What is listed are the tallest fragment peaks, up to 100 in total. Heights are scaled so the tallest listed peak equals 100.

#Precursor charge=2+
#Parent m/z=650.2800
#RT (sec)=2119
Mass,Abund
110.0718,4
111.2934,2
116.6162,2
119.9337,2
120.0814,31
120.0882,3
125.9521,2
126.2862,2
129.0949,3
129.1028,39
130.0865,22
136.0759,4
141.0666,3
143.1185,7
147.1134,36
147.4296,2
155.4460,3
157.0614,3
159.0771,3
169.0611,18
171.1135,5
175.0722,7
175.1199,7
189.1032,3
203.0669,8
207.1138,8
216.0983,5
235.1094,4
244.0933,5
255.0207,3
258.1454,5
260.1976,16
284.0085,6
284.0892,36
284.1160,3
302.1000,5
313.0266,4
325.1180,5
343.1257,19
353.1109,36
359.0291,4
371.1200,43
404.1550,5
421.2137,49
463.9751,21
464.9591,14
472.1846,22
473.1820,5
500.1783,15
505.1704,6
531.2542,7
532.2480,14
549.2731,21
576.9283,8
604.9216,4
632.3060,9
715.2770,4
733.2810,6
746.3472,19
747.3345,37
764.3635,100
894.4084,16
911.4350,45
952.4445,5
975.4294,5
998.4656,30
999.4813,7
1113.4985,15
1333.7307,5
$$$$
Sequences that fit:
  EGDSFNTQ(+0.98)C(+57.02)LK (prob. 99%)
Modified residues: deamidation on Q8 and carbamidomethylation on C9
Formula: C53H82N14O22S
Mass error: +0.4 ppm
Cleavages seen: 7 of 10
Source protein: Trafficking protein particle complex subunit 12 (TRAPPC12, Q8WVT3)
Location: 723-733
Taxon: Homo sapiens
Observed mass: 1298.545 Da
Marked peaks: 147.11 y(1), 260.20 y(2), 549.27 y(4), 764.36 y(6), 911.44 y(7), 998.47 y(8), 1113.50 y(9), 302.10 b(3), 129.10 y(1)-H2O, 130.09 y(1)-NH3, 532.25 y(4)-NH3, 632.31 y(5)-H2O, 746.35 y(6)-H2O, 747.33 y(6)-NH3, 894.41 y(7)-NH3, 169.06 b(2)-H2O, 284.09 b(3)-H2O, 371.12 b(4)-H2O, 733.28 b(7)-H2O, 159.08 a(2), 175.07 internal-DS-CO, 203.07 internal-DS, 207.11 internal-SF-CO, 216.10 internal-NT, 235.11 internal-SF, 505.17 internal-NTQ(+0.98)C(+57.02), 120.08 Imm-F

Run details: Sampled organism(s): Homo sapiens. Proteins were digested with trypsin. How were the ions fragmented? By HCD.